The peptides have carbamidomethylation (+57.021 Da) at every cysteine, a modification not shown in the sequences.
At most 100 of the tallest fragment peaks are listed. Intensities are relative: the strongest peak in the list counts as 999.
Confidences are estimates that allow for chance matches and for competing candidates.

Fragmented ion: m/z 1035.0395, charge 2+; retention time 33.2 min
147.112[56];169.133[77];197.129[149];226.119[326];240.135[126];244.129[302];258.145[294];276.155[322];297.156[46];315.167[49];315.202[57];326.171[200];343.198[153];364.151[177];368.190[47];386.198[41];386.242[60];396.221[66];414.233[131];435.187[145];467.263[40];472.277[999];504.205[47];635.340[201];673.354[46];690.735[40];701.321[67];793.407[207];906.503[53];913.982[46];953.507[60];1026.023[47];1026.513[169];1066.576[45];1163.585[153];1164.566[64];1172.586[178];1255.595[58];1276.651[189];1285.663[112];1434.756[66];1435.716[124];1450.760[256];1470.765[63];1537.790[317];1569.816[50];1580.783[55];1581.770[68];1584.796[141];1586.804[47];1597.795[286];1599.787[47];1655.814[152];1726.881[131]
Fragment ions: y(1) 147.112 | y(2) 276.155 | y(4) 472.277 | y(5) 635.340 | y(7) 793.407 | y(8) 906.503 | y(10) 1172.586 | y(11) 1285.663 | y(13) 1470.765 | y(14) 1584.796 | y(15) 1655.814 | y(16) 1726.881 | b(3) 244.129 | b(4) 343.198 | b(5) 414.233 | b(12) 1163.585 | b(13) 1276.651 | b(15) 1434.756 | b(16) 1597.795 | y(2)-H2O 258.145 | b(3)-H2O 226.119 | b(5)-H2O 396.221 | b(6)-H2O 467.263 | b(14)-H2O++ 673.354 | b(16)-NH3 1580.783 | a(4) 315.202 | a(5) 386.242 | p-H2O++ 1026.023 | p-NH3++ 1026.513 | PV-CO internal 169.133 | PV internal 197.129 | PVE internal 326.171
Best hit: GSVVAANGQLHEISAYPVEK, probability 99%
Molecular formula: C91H145N25O30 | Precursor mass error: +2.7 ppm | Matched intensity: 74% | Cleavages seen: 13 of 19 | Protein's organism: Caulobacter vibrioides | Order not fixed by the main ion series: G1-V3, G8-Q9, H11-E12, S14-A15, P17-V18

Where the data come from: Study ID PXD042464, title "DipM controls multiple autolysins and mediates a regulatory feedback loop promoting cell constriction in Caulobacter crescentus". The specimen is from Caulobacter vibrioides. Experimental condition: strain: NA1000 derivative; material: cells; extract: anti-FLAG co-immunoprecipitation after formaldehyde crosslinking. The digest was prepared with trypsin. Spectra were recorded on Q Exactive Plus using HCD fragmentation.